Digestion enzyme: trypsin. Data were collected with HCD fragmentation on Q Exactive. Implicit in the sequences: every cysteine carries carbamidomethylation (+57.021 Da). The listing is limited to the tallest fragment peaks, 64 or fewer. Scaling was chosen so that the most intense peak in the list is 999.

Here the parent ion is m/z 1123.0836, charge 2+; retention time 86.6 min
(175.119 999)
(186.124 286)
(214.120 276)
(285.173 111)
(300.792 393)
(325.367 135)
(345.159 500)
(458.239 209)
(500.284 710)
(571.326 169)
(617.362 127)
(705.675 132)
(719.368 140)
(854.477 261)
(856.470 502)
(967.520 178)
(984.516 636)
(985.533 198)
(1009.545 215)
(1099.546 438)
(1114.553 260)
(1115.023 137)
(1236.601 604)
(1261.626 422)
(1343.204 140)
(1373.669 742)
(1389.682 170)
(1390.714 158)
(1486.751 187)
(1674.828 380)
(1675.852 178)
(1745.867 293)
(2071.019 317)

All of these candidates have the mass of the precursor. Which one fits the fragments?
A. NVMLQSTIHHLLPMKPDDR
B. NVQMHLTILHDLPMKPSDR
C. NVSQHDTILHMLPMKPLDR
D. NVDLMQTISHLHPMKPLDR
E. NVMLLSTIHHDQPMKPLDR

Result: E, NVMLLSTIHHDQPMKPLDR. Matched b and y ions by option: 5 for A, 3 for B, 8 for C, 8 for D and 18 for E.

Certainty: very strong, 99%
Interpreted peaks: 175.119: y1+ +R, 500.284: y4+ +PLD, 856.470: y7+ +PMK, 984.516: y8+ +Q, 1099.546: y9+ +D, 1236.601: y10+ +H, 1373.669: y11+ +H, 1674.828: y14+ +STI, 214.120: b2+ +NV, 345.159: b3+ +M, 458.239: b4+ +L, 571.326: b5+ +L, 1009.545: b9+, 1261.626: b11+ +HD, 1389.682: b12+ +Q, 1486.751: b13+ +P, 1745.867: b15+ +MK, 2071.019: b18+ +PLD, 967.520: y8-NH3+, 854.477: b8-H2O+, 186.124: a2+, 1114.553: prec-NH3++